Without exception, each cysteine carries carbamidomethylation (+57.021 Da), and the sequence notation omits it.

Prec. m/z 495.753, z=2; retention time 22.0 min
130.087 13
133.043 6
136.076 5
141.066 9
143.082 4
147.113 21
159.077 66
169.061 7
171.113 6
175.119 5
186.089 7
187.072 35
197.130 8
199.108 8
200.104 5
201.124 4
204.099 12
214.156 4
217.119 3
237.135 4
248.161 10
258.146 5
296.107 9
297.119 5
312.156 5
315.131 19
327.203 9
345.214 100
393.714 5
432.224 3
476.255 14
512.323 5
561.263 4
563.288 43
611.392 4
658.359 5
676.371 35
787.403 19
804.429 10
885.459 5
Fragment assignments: 130.09 -> y1-NH3 | 147.11 -> y1 | 159.08 -> a2 | 169.06 -> b2-H2O | 171.11 -> int(PT-CO) | 187.07 -> b2 | 199.11 -> int(PT) | 200.10 -> int(AQ) | 201.12 -> int(LS) | 248.16 -> y2 | 297.12 -> b3-H2O | 315.13 -> b3 | 327.20 -> y3-H2O | 345.21 -> y3 | 393.71 -> y7-H2O++ | 476.26 -> y4 | 563.29 -> y5 | 658.36 -> y6-H2O | 676.37 -> y6 | 787.40 -> y7-NH3 | 804.43 -> y7
Call: DAQLSMPTK [confident, 99%]
Mods: none; Elemental formula: C41H71N11O15S; Calculated monoisotopic mass: 989.4852 Da; Explained intensity: 80%; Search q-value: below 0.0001; Protein: Collagen alpha-1(V) chain (Col5a1, O88207); Residues: 80-88

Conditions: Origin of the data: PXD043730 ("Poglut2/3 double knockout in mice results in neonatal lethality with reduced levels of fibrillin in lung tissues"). The specimen is from Mus musculus. Proteolysis: trypsin. How were the spectra acquired? On Q Exactive, using HCD.